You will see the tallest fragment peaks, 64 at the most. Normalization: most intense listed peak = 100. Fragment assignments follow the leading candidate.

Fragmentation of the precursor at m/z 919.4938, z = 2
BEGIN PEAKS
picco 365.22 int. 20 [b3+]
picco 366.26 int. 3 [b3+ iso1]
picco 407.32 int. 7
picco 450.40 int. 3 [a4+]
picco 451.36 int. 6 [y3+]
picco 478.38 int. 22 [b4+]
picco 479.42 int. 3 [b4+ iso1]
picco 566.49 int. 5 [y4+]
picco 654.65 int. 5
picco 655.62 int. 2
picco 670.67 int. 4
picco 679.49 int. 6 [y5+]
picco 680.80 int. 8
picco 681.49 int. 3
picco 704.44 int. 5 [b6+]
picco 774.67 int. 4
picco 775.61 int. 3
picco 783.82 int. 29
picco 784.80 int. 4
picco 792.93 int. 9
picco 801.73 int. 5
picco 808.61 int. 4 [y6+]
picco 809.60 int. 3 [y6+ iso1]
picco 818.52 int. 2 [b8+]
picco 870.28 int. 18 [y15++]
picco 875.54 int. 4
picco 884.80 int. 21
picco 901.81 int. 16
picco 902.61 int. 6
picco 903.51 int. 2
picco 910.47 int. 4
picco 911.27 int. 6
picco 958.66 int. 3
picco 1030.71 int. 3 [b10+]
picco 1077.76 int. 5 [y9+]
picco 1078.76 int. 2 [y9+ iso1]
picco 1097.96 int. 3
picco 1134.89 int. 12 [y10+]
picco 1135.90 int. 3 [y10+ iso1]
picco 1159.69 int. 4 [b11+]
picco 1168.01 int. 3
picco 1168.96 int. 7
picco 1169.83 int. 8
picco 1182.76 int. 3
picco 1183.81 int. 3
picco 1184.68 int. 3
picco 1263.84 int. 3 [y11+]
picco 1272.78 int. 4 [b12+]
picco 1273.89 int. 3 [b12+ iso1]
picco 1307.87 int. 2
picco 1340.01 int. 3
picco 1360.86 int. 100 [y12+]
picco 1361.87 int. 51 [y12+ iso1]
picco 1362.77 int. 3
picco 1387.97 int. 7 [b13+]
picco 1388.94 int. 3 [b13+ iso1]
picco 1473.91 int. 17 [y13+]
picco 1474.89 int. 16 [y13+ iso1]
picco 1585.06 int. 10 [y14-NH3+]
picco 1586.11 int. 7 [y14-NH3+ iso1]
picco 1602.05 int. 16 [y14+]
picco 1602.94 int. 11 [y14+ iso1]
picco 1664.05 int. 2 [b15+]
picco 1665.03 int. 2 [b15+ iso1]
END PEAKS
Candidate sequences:
#1 VHQLPEGGVLEIDYLR (high)
Mods: none | Precursor mass error: -0.2 ppm | Bonds covered: 13 of 15 | Protein's organism: Bacillus subtilis | Residues whose order the peaks leave open: V9-L10, Y14-L15

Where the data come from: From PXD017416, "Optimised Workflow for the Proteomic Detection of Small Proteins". Biological source: Bacillus subtilis subsp. subtilis str. 168. Recorded for this sample: strain: 168 trp+; material: cells; extract: trypsin digest; method: LTQ Orbitrap Elite, CID. Cleavage enzyme: trypsin. Fragmentation by CID. Fragments were measured at unit resolution, so match them within 0.5 m/z.